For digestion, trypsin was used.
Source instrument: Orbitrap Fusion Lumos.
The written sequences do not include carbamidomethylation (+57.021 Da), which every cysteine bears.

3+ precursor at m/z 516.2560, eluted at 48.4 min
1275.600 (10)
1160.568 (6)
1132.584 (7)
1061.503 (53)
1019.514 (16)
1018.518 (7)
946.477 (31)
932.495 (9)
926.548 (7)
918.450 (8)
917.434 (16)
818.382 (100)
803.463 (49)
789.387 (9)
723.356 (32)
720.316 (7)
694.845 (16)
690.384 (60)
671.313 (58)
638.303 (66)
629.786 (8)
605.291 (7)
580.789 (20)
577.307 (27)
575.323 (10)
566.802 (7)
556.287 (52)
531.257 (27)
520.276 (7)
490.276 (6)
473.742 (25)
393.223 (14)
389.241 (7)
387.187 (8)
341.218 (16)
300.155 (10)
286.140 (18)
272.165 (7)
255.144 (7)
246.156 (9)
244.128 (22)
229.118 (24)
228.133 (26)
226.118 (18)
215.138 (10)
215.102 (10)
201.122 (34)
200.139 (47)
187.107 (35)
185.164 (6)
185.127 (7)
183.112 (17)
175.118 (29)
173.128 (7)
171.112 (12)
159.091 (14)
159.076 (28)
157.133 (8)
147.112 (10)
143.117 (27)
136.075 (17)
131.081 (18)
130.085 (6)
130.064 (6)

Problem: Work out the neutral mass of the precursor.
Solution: Evaluating 3 × (m/z − 1.00728) gives 1545.746 Da.

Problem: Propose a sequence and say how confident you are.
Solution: TGIDVDKFDYFAR (confident)

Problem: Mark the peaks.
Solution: y1 +R (175.118); y2 +A (246.156); y3 +F (393.223); y4 +Y (556.287); y5 +D (671.313); y6 +F (818.382); y7 +K (946.477); y7^2+ (473.742); y8 +D (1061.503); y8^2+ (531.257); y9 +V (1160.568); y9^2+ (580.789); y10 +D (1275.600); y10^2+ (638.303); y11^2+ +I (694.845); y12^2+ +G (723.356); b2 +TG (159.076); b4 +ID (387.187); y10-NH3^2+ (629.786); a2 (131.081); internal-GI-CO (143.117); internal-GI (171.112); internal-DV-CO (187.107); internal-ID-CO (201.122); internal-DV (215.102); internal-ID (229.118); internal-DK (244.128); internal-GID (286.140); imm Y (136.075)

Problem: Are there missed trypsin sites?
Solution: Cleavage did not occur after K7; the total is 1.

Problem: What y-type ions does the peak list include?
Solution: y1, y2, y3, y4, y5, y6, y7, y8, y9, y10, y11 and y12.

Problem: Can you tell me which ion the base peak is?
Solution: m/z 818.382 is y6: the last 6 residues (FDYFAR), charge 1+.